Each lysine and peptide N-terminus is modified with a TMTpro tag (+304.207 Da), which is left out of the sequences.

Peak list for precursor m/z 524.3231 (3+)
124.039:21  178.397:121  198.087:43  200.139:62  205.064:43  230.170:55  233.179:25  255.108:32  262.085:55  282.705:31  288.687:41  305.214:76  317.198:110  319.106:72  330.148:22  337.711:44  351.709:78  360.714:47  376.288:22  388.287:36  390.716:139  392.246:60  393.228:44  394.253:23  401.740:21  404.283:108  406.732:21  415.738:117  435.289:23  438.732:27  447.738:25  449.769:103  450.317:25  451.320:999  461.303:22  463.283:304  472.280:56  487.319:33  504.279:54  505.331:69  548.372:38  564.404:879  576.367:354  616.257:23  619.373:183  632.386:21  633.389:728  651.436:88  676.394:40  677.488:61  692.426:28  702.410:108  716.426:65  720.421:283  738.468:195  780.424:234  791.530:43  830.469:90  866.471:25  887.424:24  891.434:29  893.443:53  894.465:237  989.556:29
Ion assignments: 205.064 = int GM[+15.9949] | 262.085 = int M[+15.9949]N | 282.705 = y2²⁺ | 305.214 = intact tag | 319.106 = int GM[+15.9949]N | 392.246 = b1 | 435.289 = a2 | 451.320 = y1 | 463.283 = b2 | 548.372 = a3 | 564.404 = y2 | 576.367 = b3 | 633.389 = b4 | 677.488 = y3 | 716.426 = b5-CH4SO | 780.424 = b5 | 791.530 = y4 | 830.469 = b6-CH4SO | 866.471 = a6 | 894.465 = b6
Call: SALGM[+15.9949]NLLK
Estimated probability: 99%
Close rivals: n/a
Mods: oxidation on M5
Elemental formula: C57[13C]14H125N13[15N]4O19S
Intensity explained: 62%
Bonds covered: 8 of 8
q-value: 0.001
Protein match: Uncharacterized protein YNL108C (YNL108C, P53929)
Position in protein: 173-181
Taxon: Saccharomyces cerevisiae

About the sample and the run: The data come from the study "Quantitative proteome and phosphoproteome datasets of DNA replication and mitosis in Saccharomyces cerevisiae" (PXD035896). The sample was prepared from Saccharomyces cerevisiae. Recorded for this sample: strain: W303; material: cells; genotype: wild type; medium: YEPD (yeast extract, peptone, glucose); method: TMT isobaric labelling. The protease here was trypsin. Fragmentation was done with HCD.